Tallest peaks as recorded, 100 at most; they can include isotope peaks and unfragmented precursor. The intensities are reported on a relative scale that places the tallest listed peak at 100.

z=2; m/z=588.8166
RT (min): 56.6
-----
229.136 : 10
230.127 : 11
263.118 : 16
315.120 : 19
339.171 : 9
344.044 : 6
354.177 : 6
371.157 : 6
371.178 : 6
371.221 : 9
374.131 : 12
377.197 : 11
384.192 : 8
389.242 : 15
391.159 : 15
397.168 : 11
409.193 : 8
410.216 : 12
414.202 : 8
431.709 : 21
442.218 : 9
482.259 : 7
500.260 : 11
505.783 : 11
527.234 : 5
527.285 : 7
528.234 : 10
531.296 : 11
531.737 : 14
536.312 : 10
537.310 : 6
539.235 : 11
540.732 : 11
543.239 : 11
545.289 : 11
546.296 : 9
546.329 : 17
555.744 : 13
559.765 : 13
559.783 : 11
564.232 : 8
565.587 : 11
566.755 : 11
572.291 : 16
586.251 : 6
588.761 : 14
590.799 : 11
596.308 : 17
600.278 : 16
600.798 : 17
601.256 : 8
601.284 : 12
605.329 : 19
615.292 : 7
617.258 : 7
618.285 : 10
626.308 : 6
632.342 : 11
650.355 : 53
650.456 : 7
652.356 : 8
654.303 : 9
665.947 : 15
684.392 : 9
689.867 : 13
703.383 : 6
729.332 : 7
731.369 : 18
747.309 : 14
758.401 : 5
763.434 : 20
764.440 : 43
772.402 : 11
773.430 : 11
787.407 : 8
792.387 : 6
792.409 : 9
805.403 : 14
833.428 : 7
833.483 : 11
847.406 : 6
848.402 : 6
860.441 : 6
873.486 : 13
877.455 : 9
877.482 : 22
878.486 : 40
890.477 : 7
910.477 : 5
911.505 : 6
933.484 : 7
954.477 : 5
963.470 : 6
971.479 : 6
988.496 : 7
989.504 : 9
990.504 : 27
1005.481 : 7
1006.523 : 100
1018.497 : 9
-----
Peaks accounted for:
y3	389.242
y4	536.312
y5	650.355
y6	763.434
y7	877.482
y8	1006.523
b4	414.202
b5	527.285
y5-H2O	632.342
y8-NH3	989.504
b4-NH3	397.168
Likeliest peptide: AVENINFEIK
Estimated probability: 0.99
Mods: none; Formula: C53H85N13O17; Theoretical neutral mass: 1175.6186 Da; Matched intensity: 21%; Bonds covered: 6 of 9; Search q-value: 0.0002; Order not fixed by the main ion series: A1-V2, E8-K10

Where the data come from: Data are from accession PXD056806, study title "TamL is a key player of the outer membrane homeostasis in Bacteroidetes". Species: Flavobacterium johnsoniae. Recorded for this sample: medium: CYE medium. The protease here was trypsin. Instrument for these spectra: timsTOF Pro.